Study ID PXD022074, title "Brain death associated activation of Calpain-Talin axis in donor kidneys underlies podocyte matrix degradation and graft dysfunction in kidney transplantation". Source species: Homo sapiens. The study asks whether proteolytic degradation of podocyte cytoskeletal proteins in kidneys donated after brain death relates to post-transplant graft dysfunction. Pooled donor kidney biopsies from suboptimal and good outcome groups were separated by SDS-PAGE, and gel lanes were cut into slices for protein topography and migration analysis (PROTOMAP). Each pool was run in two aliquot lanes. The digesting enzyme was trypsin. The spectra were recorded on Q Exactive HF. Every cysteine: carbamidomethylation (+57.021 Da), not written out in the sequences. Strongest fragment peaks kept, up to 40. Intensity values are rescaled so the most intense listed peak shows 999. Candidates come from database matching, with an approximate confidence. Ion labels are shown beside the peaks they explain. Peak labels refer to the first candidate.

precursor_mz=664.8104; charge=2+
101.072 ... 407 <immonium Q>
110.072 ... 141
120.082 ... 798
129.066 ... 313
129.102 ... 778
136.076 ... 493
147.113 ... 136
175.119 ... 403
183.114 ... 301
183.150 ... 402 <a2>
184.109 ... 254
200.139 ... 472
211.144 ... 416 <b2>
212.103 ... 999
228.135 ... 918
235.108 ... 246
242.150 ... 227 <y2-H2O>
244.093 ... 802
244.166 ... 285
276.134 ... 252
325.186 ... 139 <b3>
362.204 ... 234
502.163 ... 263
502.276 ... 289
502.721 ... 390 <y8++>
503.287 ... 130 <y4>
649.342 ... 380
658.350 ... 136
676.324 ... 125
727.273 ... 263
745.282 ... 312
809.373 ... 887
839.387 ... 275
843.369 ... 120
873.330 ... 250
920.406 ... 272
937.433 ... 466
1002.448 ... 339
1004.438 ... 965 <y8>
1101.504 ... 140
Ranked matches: {"LPNPCEDKDQL": "90%"}
Mods: only the fixed ones; Chemical formula: C55H89N15O21S; Theoretical neutral mass: 1327.6078 Da; Precursor mass error: -1.2 ppm; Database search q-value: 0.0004; Precursor neutral mass: 1327.606 Da
Probably mixed in: INVYYNEATGGK [z=2] - y1 147.113; b2 228.135; y4 362.204; y7 676.324; y8 839.387; y9 1002.448